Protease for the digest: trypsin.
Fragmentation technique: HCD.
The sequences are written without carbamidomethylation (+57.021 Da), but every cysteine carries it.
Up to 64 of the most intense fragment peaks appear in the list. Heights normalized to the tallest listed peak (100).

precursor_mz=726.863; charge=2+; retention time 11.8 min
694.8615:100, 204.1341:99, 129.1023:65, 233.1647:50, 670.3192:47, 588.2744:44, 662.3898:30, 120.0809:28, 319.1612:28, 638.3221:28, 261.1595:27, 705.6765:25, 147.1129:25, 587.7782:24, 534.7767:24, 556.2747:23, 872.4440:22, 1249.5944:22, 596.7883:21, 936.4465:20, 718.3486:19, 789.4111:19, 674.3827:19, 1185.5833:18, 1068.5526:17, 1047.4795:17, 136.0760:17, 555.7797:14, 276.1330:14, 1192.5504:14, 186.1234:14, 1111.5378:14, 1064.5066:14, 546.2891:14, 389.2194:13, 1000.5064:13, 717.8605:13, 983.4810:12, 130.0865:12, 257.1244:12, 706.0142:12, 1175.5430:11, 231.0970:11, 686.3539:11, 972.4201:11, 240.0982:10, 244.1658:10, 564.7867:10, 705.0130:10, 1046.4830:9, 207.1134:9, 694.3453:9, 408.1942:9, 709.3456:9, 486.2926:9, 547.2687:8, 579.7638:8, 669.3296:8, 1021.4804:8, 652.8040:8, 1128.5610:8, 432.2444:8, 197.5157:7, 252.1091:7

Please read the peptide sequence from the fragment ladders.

The precursor m/z of 726.863 at charge 2+ translates to a neutral mass of 1451.711 Da.

y ladder, read from the C-terminal end, beginning with water plus a proton (19.018):
y1 147.1129: +128.0951 = K
y2 204.1341: +57.0212 = G
y3 319.1612: +115.0271 = D
y4 432.2444: +113.0832 = L/I
y5 546.2891: +114.0447 = N
y6 674.3827: +128.0936 = K
y7 789.4111: +115.0284 = D
y8 936.4465: +147.0354 = M(+15.99)
y9 1064.5066: +128.0601 = Q
y10 1192.5504: +128.0438 = Q
End of the y ladder to MH+: 260.17 = tentatively F + L/I, order unknown

b ions in order from the N-terminus, measured from a proton (1.007):
b2 261.1595: +260.1522 = tentatively F + L/I, order unknown
b3 389.2194: +128.0599 = Q
b 1021.4804: +632.2610 = unidentified residues
b 1249.5944: +228.1140 = tentatively D + L/I, or E + V, order unknown
Last b ion to whole peptide (MH+, less water): 185.11 = tentatively G + K, order unknown

Sequence with mass gaps: <gap 260.1522>QQM(ox)DKNLDGK. Each L may be isoleucine.

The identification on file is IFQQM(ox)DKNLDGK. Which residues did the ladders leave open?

260.1522 = IF (calculated 260.152)
Peptide mass: 1451.708 Da (calculated).

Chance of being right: 0.99
Matched peaks:
| m/z | ion |
|---|---|
| 120.08 | immonium F |
| 129.10 | y(1)-H2O |
| 130.09 | y(1)-NH3 |
| 147.11 | y(1) |
| 186.12 | y(2)-H2O |
| 204.13 | y(2) |
| 233.16 | a(2) |
| 257.12 | internal QQ |
| 261.16 | b(2) |
| 276.13 | internal FQ |
| 319.16 | y(3) |
| 389.22 | b(3) |
| 432.24 | y(4) |
| 546.29 | y(5) |
| 564.79 | y(10)-CH4SO++ |
| 587.78 | y(10)-H2O++ |
| 588.27 | y(10)-NH3++ |
| 596.79 | y(10)++ |
| 638.32 | y(11)-CH4SO++ |
| 670.32 | y(11)++ |
| 674.38 | y(6) |
| 694.86 | precursor-CH4SO++ |
| 717.86 | precursor-H2O++ |
| 718.35 | precursor-NH3++ |
| 789.41 | y(7) |
| 872.44 | y(8)-CH4SO |
| 936.45 | y(8) |
| 1000.51 | y(9)-CH4SO |
| 1021.48 | b(8) |
| 1046.48 | y(9)-H2O |
| 1047.48 | y(9)-NH3 |
| 1064.51 | y(9) |
| 1128.56 | y(10)-CH4SO |
| 1175.54 | y(10)-NH3 |
| 1185.58 | b(10)-CH4SO |
| 1192.55 | y(10) |
| 1249.59 | b(10) |